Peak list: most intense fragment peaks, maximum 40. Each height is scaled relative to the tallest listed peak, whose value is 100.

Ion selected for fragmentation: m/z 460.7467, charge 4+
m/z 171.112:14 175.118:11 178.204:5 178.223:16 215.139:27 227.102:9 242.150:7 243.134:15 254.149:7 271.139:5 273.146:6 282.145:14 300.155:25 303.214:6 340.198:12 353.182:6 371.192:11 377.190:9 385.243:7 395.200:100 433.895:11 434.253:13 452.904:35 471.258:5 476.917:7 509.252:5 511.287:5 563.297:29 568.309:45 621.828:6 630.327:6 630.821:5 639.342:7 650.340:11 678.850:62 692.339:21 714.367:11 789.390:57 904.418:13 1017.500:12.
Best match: IEGLAPK(gg)LDPEEMKR
Reliability: confident
Chemical formula: C79H134N22O26S
Intensity explained: 86%
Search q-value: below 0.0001
Protein: Mitochondrial import receptor subunit TOM5 homolog (TOMM5, Q8N4H5)
Protein positions: 4-18
Taxon: Homo sapiens
Precursor neutral mass: 1838.958 Da
Order not shown by the fragments: I1-E2
Interpreted peaks:
- 171.112: int GL
- 175.118: y1
- 215.139: a2
- 227.102: int PE
- 242.150: int GLA
- 243.134: b2
- 273.146: y4-H2O^2+
- 282.145: b3-H2O
- 300.155: b3
- 303.214: y2
- 340.198: int PK(gg)
- 371.192: int EGLA
- 395.200: y6^2+
- 434.253: y3
- 452.904: y10^3+
- 471.258: int K(gg)LD
- 509.252: y8^2+
- 563.297: y4
- 568.309: int PK(gg)LD
- 630.327: y9^2+
- 630.821: b11-NH3^2+
- 639.342: b11^2+
- 678.850: y10^2+
- 692.339: y5
- 714.367: y11^2+
- 789.390: y6
- 904.418: y7
- 1017.500: y8

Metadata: Source organism: Homo sapiens. The sample: strain: HEK293T; material: cells; genotype: mysterin wild type overexpression; extract: K-ε-GG ubiquitin remnant peptide enrichment. The digesting enzyme was trypsin. Data were collected with HCD fragmentation on Orbitrap Fusion Lumos.